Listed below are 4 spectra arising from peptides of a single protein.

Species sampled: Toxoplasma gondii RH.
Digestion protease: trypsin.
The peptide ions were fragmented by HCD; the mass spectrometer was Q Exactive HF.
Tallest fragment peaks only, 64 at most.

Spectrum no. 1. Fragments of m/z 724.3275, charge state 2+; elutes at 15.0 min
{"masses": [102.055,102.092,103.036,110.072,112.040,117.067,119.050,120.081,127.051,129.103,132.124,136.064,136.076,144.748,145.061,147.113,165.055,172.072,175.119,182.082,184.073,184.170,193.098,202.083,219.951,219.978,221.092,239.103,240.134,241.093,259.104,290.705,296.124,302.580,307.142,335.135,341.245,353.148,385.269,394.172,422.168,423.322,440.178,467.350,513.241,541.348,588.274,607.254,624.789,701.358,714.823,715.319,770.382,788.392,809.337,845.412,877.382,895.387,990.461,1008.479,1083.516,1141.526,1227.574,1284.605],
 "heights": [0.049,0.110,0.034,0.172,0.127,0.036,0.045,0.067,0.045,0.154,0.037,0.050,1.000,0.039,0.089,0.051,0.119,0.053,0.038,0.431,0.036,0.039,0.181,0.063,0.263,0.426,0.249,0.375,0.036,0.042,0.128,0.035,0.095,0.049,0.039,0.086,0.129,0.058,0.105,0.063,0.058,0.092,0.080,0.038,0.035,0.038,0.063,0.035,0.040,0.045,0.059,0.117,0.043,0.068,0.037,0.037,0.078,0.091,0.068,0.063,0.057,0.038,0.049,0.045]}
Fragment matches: {"182.082": "y1 +Y", "239.103": "y2 +G", "296.124": "y3 +G", "353.148": "y4 +G", "440.178": "y5 +S", "1083.516": "y13", "1227.574": "y15 +SG", "221.092": "b2 +YG", "422.168": "b5 +SGG", "895.387": "b11", "1008.479": "b12 +I", "335.135": "y4-H2O", "877.382": "b11-H2O", "990.461": "b12-H2O", "624.789": "b16-H2O²⁺", "193.098": "a2", "394.172": "a5", "715.319": "precursor-H2O²⁺", "117.067": "GS-CO internal", "127.051": "GS-H2O internal", "145.061": "GS internal", "172.072": "GGG internal", "184.073": "GSG-H2O internal", "202.083": "GSG internal", "259.104": "GSGG internal", "136.076": "immonium Y"}
Shortlist:
1. YGSGGGSKGGSISGGGY [high, 99%]

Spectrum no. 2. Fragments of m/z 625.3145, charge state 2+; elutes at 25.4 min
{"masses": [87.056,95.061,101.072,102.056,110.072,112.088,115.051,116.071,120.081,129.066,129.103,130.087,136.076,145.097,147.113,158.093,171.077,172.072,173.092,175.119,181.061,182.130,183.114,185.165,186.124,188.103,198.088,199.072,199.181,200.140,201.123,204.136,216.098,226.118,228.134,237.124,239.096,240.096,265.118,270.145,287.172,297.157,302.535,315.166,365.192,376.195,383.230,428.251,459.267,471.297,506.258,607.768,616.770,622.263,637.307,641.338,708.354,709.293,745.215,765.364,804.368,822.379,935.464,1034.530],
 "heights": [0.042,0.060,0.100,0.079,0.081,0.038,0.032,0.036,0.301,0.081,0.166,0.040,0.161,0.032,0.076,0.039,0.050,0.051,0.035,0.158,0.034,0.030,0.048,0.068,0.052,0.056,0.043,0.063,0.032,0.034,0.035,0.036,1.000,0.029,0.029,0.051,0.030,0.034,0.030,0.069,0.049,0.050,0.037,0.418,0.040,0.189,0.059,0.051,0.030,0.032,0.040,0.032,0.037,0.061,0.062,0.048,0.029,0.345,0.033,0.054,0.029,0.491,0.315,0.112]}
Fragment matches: {"175.119": "y1 +R", "376.195": "y3 +NS", "622.263": "y5 +MD", "709.293": "y6 +S", "822.379": "y7 +L", "935.464": "y8 +I", "1034.530": "y9 +V", "216.098": "b2 +TN", "315.166": "b3 +V", "428.251": "b4 +I", "158.093": "y1-NH3", "804.368": "y7-H2O", "198.088": "b2-H2O", "199.072": "b2-NH3", "297.157": "b3-H2O", "188.103": "a2", "287.172": "a3", "183.114": "LS-H2O internal", "201.123": "LS internal", "87.056": "immonium N", "112.088": "immonium R-NH3"}
Shortlist:
1. TNVILSMDNSR [high, 99%]

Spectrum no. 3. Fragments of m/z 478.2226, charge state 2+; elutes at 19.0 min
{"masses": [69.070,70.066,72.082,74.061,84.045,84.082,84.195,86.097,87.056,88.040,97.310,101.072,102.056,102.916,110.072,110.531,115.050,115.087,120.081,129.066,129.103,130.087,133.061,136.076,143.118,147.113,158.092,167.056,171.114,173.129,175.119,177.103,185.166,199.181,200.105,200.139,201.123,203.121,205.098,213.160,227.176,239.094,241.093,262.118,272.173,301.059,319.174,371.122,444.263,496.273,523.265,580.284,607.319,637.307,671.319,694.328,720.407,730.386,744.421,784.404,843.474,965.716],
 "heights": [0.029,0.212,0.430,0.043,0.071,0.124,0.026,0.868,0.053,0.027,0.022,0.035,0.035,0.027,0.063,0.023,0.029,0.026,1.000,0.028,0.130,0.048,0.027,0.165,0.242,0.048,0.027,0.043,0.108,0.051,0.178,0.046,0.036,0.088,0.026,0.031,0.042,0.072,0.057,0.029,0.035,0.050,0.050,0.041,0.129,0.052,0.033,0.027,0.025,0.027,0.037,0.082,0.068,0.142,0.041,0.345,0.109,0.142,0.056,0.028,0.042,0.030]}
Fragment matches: {"175.119": "y1 +R", "319.174": "y3 +GS", "523.265": "y5 +GF", "580.284": "y6 +G", "637.307": "y7 +G", "694.328": "y8 +G", "115.050": "b2 +GG", "262.118": "b3 +F", "158.092": "y1-NH3", "87.056": "a2", "120.081": "immonium F"}
Shortlist:
1. GGFGGGGFGSR [high, 99%]

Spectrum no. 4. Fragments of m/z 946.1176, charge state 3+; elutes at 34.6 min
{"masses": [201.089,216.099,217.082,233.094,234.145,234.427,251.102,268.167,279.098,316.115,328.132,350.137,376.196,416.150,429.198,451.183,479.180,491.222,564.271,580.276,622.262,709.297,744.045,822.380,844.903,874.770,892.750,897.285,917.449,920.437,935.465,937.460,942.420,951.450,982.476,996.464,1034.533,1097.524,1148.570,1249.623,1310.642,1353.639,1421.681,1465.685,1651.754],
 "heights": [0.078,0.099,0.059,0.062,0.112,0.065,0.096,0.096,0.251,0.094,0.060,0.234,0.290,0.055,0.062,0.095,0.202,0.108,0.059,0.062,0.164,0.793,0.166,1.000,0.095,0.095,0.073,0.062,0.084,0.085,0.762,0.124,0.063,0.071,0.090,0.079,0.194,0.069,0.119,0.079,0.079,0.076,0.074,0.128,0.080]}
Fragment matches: {"376.196": "y3 +NSR", "491.222": "y4 +D", "622.262": "y5 +M", "709.297": "y6 +S", "822.380": "y7 +L", "935.465": "y8 +I", "1034.533": "y9 +V", "1148.570": "y10 +N", "1249.623": "y11 +T", "1465.685": "y13 +TD", "279.098": "b2 +YD", "350.137": "b3 +A", "479.180": "b4 +E", "920.437": "b8", "844.903": "b15²⁺", "951.450": "b17²⁺ +NV", "917.449": "y8-H2O", "1353.639": "b12-H2O", "251.102": "a2", "451.183": "a4", "201.089": "AE internal", "216.099": "SQ internal", "217.082": "TD internal", "316.115": "DAE internal", "429.198": "DAEI internal"}
Shortlist:
1. YDAEISQIHQSVTDTNVILSMDNSR [high, 99%]

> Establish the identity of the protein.
Keratin, type II cytoskeletal 2 epidermal (KRT2, P35908, Homo sapiens).

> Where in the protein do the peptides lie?
GGFGGGGFGSR (51-61), YDAEISQIHQSVTDTNVILSMDNSR (317-341), TNVILSMDNSR (331-341), YGSGGGSKGGSISGGGY (573-589).

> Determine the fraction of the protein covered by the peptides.
The coverage comes to 53 of 639 residues, or 8%.